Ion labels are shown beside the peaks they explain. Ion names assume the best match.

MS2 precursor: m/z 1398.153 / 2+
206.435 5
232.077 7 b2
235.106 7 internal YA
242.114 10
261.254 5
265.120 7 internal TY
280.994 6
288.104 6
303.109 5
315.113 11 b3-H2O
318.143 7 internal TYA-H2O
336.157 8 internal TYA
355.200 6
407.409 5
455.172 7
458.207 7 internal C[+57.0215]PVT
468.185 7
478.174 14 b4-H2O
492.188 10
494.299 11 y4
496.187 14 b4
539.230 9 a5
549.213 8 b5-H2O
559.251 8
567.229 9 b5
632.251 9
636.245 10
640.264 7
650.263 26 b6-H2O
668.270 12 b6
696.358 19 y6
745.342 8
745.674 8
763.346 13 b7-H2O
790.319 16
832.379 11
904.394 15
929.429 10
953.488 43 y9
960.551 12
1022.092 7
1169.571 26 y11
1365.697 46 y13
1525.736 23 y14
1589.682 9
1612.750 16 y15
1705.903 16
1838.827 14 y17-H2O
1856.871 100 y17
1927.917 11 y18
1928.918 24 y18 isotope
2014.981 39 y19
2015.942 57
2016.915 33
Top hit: AC[+57.0215]TYATISAPFSC[+57.0215]PVTDGSLSDFSIK, probability 99%
Molecular formula: C122H187N29O42S2
Explained intensity: 63%
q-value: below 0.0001
Measured neutral mass: 2794.291 Da
Order not shown by the fragments: A1-C2, T3-Y4, P10-F11, P14-V15, T16-D17, G18-L20, S21-D22, F23-K26

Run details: The digest was prepared with trypsin. Fragmentation was carried out by HCD.